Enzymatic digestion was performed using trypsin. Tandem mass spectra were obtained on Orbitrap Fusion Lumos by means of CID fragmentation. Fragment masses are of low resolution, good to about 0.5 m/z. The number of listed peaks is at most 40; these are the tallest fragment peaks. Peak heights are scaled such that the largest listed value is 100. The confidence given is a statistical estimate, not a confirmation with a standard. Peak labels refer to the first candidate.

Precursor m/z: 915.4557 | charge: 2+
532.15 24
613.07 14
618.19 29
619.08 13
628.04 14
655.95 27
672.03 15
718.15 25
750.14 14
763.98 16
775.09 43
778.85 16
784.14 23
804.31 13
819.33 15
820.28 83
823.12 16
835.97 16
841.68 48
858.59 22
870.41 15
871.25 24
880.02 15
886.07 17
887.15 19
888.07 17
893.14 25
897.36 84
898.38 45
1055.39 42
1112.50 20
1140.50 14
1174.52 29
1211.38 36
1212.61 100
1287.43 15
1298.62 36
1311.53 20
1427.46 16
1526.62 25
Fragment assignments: y4 at 532.15, a7 at 628.04, b7 at 655.95, y5 at 718.15, y6 at 775.09, b9 at 784.14, b17^2 at 841.68, b10 at 871.25, b12 at 1055.39, b13 at 1112.50, y11 at 1174.52, y12 at 1287.43, b14 at 1298.62, b15 at 1427.46, b16 at 1526.62
Best candidate: DADAAVLGASALGWEVRE
Est. probability: 99%
Lower-ranked matches: n/a
Mods: none
Chemical formula: C79H124N22O28
Precursor error: +0.7 ppm
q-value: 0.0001
Precursor neutral mass: 1828.897 Da
Residues whose order the peaks leave open: D1-V6, G8-A9, A11-L12